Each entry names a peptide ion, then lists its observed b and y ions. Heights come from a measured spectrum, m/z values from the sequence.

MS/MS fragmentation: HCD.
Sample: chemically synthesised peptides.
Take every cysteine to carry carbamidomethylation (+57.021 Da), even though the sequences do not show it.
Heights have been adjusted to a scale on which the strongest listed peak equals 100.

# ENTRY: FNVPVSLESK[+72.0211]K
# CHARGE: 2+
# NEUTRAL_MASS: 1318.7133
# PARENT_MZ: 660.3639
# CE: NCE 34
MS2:
Mz=262.119, y=100, ion=b2
Mz=959.541, y=14, ion=y8
Mz=434.261, y=10, ion=y3
Mz=763.420, y=9, ion=y6
Mz=147.113, y=6, ion=y1
Mz=347.229, y=5, ion=y2
Mz=361.187, y=5, ion=b3
Mz=563.304, y=3, ion=y4
Mz=480.274, y=2, ion=y8(2+)
Mz=862.488, y=2, ion=y7
Mz=676.388, y=2, ion=y5
Mz=458.240, y=1, ion=b4
$$$$

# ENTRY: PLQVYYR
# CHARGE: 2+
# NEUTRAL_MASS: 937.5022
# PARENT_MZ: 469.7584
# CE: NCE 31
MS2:
Mz=728.373, y=100, ion=y5
Mz=841.457, y=53, ion=y6
Mz=600.314, y=43, ion=y4
Mz=211.144, y=32, ion=b2
Mz=501.246, y=21, ion=y3
Mz=339.203, y=21, ion=b3
Mz=175.119, y=17, ion=y1
Mz=338.182, y=8, ion=y2
Mz=438.271, y=3, ion=b4
Mz=364.690, y=1, ion=y5(2+)
Mz=764.398, y=1, ion=b6
Mz=300.661, y=1, ion=y4(2+)
$$$$

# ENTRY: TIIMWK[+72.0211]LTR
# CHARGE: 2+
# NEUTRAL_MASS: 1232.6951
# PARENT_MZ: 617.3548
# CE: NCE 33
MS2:
Mz=1019.571, y=100, ion=y7
Mz=906.487, y=76, ion=y6
Mz=775.446, y=58, ion=y5
Mz=215.139, y=49, ion=b2
Mz=589.367, y=20, ion=y4
Mz=175.119, y=14, ion=y1
Mz=328.223, y=14, ion=b3
Mz=389.251, y=9, ion=y3
Mz=276.167, y=9, ion=y2
Mz=388.227, y=5, ion=y5(2+)
Mz=845.459, y=1, ion=b6
$$$$

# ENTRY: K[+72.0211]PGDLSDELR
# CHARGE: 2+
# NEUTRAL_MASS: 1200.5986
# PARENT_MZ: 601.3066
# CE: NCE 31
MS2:
Mz=1001.490, y=100, ion=y9
Mz=501.249, y=86, ion=y9(2+)
Mz=904.437, y=68, ion=y8
Mz=619.305, y=29, ion=y5
Mz=288.203, y=28, ion=y2
Mz=732.389, y=28, ion=y6
Mz=417.246, y=19, ion=y3
Mz=847.416, y=18, ion=y7
Mz=355.198, y=17, ion=b3
Mz=298.176, y=17, ion=b2
Mz=175.119, y=12, ion=y1
Mz=470.225, y=11, ion=b4
Mz=583.309, y=7, ion=b5
Mz=532.273, y=5, ion=y4
Mz=914.410, y=3, ion=b8
Mz=785.368, y=2, ion=b7
Mz=670.341, y=1, ion=b6
Mz=1027.494, y=1, ion=b9
Mz=424.211, y=1, ion=y7(2+)
Mz=366.698, y=1, ion=y6(2+)
$$$$

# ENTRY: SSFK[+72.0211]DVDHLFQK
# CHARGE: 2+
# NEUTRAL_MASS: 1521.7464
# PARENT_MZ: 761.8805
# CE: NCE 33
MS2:
Mz=1001.505, y=100, ion=y8
Mz=672.383, y=52, ion=y5
Mz=1201.621, y=45, ion=y9
Mz=422.240, y=45, ion=y3
Mz=147.113, y=38, ion=y1
Mz=787.410, y=37, ion=y6
Mz=886.478, y=33, ion=y7
Mz=674.848, y=30, ion=y10(2+)
Mz=988.437, y=28, ion=b8
Mz=1101.521, y=25, ion=b9
Mz=535.324, y=25, ion=y4
Mz=601.314, y=24, ion=y9(2+)
Mz=275.171, y=22, ion=y2
Mz=1248.589, y=21, ion=b10
Mz=175.071, y=18, ion=b2
Mz=1348.690, y=17, ion=y10
Mz=637.283, y=13, ion=b5
Mz=522.256, y=13, ion=b4
Mz=718.364, y=12, ion=y11(2+)
Mz=1376.648, y=10, ion=b11
Mz=851.378, y=7, ion=b7
Mz=322.140, y=6, ion=b3
Mz=494.722, y=3, ion=b8(2+)
Mz=501.256, y=3, ion=y8(2+)
$$$$

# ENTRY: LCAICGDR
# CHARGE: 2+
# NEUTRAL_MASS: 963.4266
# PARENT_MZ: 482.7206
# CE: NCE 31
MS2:
Mz=691.319, y=100, ion=y6
Mz=507.198, y=32, ion=y4
Mz=620.282, y=30, ion=y5
Mz=274.122, y=25, ion=b2
Mz=851.350, y=23, ion=y7
Mz=175.119, y=21, ion=y1
Mz=345.159, y=19, ion=b3
Mz=426.179, y=9, ion=y7(2+)
Mz=347.167, y=7, ion=y3
Mz=254.103, y=3, ion=y4(2+)
Mz=290.146, y=2, ion=y2
Mz=346.163, y=2, ion=y6(2+)
Mz=310.645, y=1, ion=y5(2+)
Mz=675.295, y=1, ion=b6
$$$$

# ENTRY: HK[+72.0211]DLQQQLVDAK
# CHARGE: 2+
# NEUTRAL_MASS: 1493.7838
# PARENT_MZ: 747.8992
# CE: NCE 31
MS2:
Mz=218.150, y=100, ion=y2
Mz=338.182, y=97, ion=b2
Mz=333.177, y=69, ion=y3
Mz=1157.616, y=55, ion=y10
Mz=147.113, y=43, ion=y1
Mz=950.469, y=39, ion=b7
Mz=432.245, y=32, ion=y4
Mz=1277.648, y=31, ion=b10
Mz=694.352, y=30, ion=b5
Mz=1063.553, y=30, ion=b8
Mz=475.738, y=26, ion=b7(2+)
Mz=1357.732, y=26, ion=y11
Mz=453.209, y=25, ion=b3
Mz=566.293, y=22, ion=b4
Mz=822.410, y=21, ion=b6
Mz=545.329, y=20, ion=y5
Mz=1162.621, y=20, ion=b9
Mz=532.280, y=16, ion=b8(2+)
Mz=801.446, y=16, ion=y7
Mz=411.709, y=15, ion=b6(2+)
Mz=1042.589, y=13, ion=y9
Mz=1348.686, y=10, ion=b11
Mz=673.388, y=9, ion=y6
Mz=679.370, y=9, ion=y11(2+)
Mz=929.505, y=8, ion=y8
Mz=337.198, y=4, ion=y6(2+)
Mz=581.814, y=3, ion=b9(2+)
Mz=639.328, y=2, ion=b10(2+)
Mz=674.846, y=1, ion=b11(2+)
Mz=465.256, y=1, ion=y8(2+)
$$$$

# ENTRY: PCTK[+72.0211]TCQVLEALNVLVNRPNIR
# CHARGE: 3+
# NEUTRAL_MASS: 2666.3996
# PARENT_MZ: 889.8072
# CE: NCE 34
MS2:
Mz=810.981, y=100, ion=y14(2+)
Mz=860.515, y=81, ion=y15(2+)
Mz=175.119, y=61, ion=y1
Mz=924.544, y=54, ion=y16(2+)
Mz=689.917, y=54, ion=y12(2+)
Mz=754.439, y=45, ion=y13(2+)
Mz=499.299, y=36, ion=y4
Mz=654.399, y=12, ion=y11(2+)
Mz=597.857, y=10, ion=y10(2+)
Mz=491.301, y=8, ion=y8(2+)
Mz=655.400, y=8, ion=y5
Mz=288.203, y=8, ion=y2
Mz=1378.828, y=8, ion=y12
Mz=1194.707, y=5, ion=y10
Mz=868.511, y=5, ion=y7
Mz=900.455, y=5, ion=b15(2+)
$$$$

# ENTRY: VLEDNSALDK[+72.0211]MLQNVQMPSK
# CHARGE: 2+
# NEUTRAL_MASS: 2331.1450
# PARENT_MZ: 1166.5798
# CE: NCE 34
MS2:
Mz=331.198, y=100, ion=y3
Mz=462.238, y=31, ion=y4
Mz=234.145, y=23, ion=y2
Mz=1044.551, y=21, ion=y9
Mz=213.160, y=19, ion=b2
Mz=803.408, y=18, ion=y7
Mz=590.297, y=18, ion=y5
Mz=1175.591, y=17, ion=y10
Mz=931.467, y=15, ion=y8
Mz=1490.734, y=14, ion=y12
Mz=147.113, y=13, ion=y1
Mz=1375.707, y=11, ion=y11
Mz=689.365, y=11, ion=y6
Mz=1603.818, y=9, ion=y13
Mz=1674.855, y=5, ion=y14
Mz=1157.568, y=5, ion=b10
Mz=957.452, y=4, ion=b9
Mz=571.272, y=4, ion=b5
Mz=658.304, y=4, ion=b6
Mz=729.341, y=4, ion=b7
Mz=342.202, y=3, ion=b3
Mz=457.229, y=3, ion=b4
Mz=701.350, y=2, ion=b12(2+)
Mz=1288.609, y=2, ion=b11
Mz=1761.887, y=2, ion=y15
Mz=1401.693, y=2, ion=b12
Mz=842.425, y=2, ion=b8
$$$$